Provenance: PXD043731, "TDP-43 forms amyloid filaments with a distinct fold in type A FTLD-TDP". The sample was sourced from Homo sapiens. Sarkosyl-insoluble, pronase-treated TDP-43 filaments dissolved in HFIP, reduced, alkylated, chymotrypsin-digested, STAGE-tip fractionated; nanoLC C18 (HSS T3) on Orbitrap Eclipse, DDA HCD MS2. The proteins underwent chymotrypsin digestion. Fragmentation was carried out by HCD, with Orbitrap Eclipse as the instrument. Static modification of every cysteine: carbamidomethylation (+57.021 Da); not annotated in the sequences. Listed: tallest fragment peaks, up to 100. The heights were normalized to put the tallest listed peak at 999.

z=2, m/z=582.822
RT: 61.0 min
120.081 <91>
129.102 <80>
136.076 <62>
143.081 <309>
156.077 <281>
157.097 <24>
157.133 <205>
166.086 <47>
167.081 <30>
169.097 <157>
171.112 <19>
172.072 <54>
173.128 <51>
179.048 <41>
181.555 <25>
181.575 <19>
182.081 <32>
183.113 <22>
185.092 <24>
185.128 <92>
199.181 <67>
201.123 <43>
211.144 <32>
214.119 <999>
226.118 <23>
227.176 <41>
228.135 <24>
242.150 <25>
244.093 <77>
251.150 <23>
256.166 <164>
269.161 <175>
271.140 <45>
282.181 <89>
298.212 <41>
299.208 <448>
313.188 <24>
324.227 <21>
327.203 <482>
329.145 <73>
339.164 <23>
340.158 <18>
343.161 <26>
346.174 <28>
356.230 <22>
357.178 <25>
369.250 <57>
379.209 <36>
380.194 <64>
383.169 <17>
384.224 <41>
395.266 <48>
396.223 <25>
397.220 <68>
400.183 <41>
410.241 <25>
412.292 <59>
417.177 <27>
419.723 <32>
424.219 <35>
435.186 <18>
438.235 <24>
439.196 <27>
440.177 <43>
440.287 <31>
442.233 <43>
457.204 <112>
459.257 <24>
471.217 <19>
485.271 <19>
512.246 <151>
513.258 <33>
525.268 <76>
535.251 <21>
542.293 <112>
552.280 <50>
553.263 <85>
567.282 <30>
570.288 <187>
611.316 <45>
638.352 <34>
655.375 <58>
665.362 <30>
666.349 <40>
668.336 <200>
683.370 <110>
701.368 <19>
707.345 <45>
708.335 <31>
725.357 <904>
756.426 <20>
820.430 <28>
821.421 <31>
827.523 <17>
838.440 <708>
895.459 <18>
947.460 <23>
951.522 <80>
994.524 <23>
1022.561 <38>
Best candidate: AAAILGGVDQIH
Confidence: 99%
Next best: none in contention
Modifications: none
Chemical formula: C51H85N15O16
Calculated monoisotopic mass: 1163.6299 Da
Neutral mass: 1163.629 Da
Peptide ends: one end was not made by the enzyme
Order not shown by the fragments: none
Labelled peaks: 129.10 is int. GV-CO, 143.08 is b_2, 156.08 is y_1, 157.10 is int. GV, 157.13 is int. AI-CO, 171.11 is int. LG, 185.13 is int. AI, 199.18 is int. IL-CO, 214.12 is b_3, 227.18 is int. IL, 228.14 is int. LGG, 242.15 is int. QI, 244.09 is int. DQ, 251.15 is y_2-H2O, 256.17 is int. AAI, 269.16 is y_2, 298.21 is int. AIL, 299.21 is a_4, 327.20 is b_4, 329.15 is int. GGVD, 343.16 is int. VDQ, 357.18 is int. DQI, 369.25 is int. AAIL, 379.21 is y_3-H2O, 380.19 is y_3-NH3, 397.22 is y_3, 400.18 is int. GVDQ, 412.29 is a_5, 419.72 is y_8 2+, 440.29 is b_5, 512.25 is y_4, 611.32 is y_5, 668.34 is y_6, 707.35 is y_7-H2O, 708.34 is y_7-NH3, 725.36 is y_7, 820.43 is y_8-H2O, 821.42 is y_8-NH3, 838.44 is y_8, 951.52 is y_9, 1022.56 is y_10